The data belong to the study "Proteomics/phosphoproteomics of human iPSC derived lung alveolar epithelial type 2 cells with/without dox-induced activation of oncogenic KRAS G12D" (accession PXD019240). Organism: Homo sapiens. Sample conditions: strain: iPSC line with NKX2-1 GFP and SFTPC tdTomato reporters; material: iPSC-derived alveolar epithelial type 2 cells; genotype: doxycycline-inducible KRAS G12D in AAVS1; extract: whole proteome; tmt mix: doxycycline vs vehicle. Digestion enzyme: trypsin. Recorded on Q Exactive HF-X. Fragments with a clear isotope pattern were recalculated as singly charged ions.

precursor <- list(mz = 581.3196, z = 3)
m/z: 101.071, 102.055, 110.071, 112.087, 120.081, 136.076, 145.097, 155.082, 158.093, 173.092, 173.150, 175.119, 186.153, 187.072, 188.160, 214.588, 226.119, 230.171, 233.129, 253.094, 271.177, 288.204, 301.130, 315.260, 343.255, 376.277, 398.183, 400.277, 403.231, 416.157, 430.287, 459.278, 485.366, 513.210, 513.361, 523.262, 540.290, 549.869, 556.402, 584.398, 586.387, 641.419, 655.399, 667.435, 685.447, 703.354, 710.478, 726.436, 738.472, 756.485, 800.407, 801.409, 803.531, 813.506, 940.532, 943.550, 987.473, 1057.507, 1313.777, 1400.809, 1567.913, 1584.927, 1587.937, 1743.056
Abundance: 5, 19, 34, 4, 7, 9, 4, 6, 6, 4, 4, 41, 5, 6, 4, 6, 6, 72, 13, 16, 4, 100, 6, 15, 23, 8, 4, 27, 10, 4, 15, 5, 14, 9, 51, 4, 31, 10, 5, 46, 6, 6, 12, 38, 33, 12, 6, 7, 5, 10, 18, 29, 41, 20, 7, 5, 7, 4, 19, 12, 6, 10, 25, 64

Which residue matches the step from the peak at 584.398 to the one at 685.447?
Observed 101.049, residue mass 101.048, matched to threonine (T).

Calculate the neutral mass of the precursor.
The calculation (m/z − 1.00728) × 3 returns 1740.937 Da.

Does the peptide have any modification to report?
Yes, modified as follows: a TMT 6/10/11-plex tag on the N-terminus.

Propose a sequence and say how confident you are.
(+229.16)-IGLATAGEPYHDIR (prob. 0.99)

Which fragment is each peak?
y2 288.204 | whole tag 230.171 | b3 513.361 | b4 584.398 | y1 175.119 | b5-H2O 667.435 | Imm-H 110.071 | b5 685.447 | y4 540.290 | b2 400.277 | b1 343.255 | b7 813.506 | Imm-E 102.055 | y6 800.407 | internal HD 253.094 | a1 315.260 | a3 485.366 | y5 703.354 | y3 403.231 | b6 756.485 | internal PYHD 513.210 | Imm-Y 136.076 | y1-NH3 158.093 | internal AT-H2O 155.082 | internal YH 301.130 | internal GE 187.072 | a4 556.402 | b6-H2O 738.472 | y4-NH3 523.262 | y2-NH3 271.177 | internal YHD 416.157 | internal AT 173.092 | y9 1057.507 | Imm-R-NH3 112.087 | internal AT-CO 145.097 | internal PYH 398.183

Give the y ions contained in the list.
y1, y2, y3, y4, y5, y6 and y9.

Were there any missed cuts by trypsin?
No missed cleavages.